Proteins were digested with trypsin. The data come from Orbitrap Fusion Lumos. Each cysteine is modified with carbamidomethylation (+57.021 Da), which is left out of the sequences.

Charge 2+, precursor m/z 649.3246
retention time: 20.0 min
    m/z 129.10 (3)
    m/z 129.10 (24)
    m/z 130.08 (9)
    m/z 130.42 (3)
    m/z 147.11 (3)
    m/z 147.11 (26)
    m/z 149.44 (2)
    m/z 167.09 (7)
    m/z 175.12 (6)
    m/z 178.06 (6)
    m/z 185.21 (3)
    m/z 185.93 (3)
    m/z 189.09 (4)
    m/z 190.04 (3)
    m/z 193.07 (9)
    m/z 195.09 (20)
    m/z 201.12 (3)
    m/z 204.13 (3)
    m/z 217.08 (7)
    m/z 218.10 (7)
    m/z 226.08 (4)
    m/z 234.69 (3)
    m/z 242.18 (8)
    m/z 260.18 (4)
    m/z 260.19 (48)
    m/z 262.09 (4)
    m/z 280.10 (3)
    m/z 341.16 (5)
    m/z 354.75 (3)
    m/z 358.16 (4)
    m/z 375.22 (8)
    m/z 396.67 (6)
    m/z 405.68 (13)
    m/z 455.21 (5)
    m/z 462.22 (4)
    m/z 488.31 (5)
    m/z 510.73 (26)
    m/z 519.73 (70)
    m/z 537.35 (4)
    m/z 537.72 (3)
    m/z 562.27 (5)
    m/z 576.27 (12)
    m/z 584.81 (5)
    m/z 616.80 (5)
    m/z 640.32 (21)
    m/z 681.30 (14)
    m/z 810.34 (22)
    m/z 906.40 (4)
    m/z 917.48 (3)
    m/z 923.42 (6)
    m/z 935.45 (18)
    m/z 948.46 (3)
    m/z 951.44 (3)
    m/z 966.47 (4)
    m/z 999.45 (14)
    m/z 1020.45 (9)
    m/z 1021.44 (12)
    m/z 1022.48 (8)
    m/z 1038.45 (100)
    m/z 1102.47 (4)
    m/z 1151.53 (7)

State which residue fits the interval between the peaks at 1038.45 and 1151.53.
The match is leucine or isoleucine (L/I): gap 113.08, residue mass 113.08.

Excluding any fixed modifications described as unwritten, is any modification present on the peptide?
No.

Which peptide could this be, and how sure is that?
ESNRGHELDLK
Confidence in the match: almost certain

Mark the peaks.
147.11 [y1+ +K] | 260.19 [y2+ +L] | 375.22 [y3+ +D] | 488.31 [y4+ +L] | 584.81 [y10++] | 217.08 [b2+ +ES] | 681.30 [b6+] | 341.16 [b6++] | 810.34 [b7+ +E] | 405.68 [b7++] | 923.42 [b8+ +L] | 462.22 [b8++] | 1038.45 [b9+ +D] | 519.73 [b9++] | 1151.53 [b10+ +L] | 576.27 [b10++] | 129.10 [y1-H2O+] | 130.08 [y1-NH3+] | 242.18 [y2-H2O+] | 396.67 [b7-H2O++] | 906.40 [b8-NH3+] | 1020.45 [b9-H2O+] | 510.73 [b9-H2O++] | 189.09 [a2+] | 640.32 [p-H2O++] | 167.09 [internal-GH-CO] | 195.09 [internal-GH] | 358.16 [internal-ELD]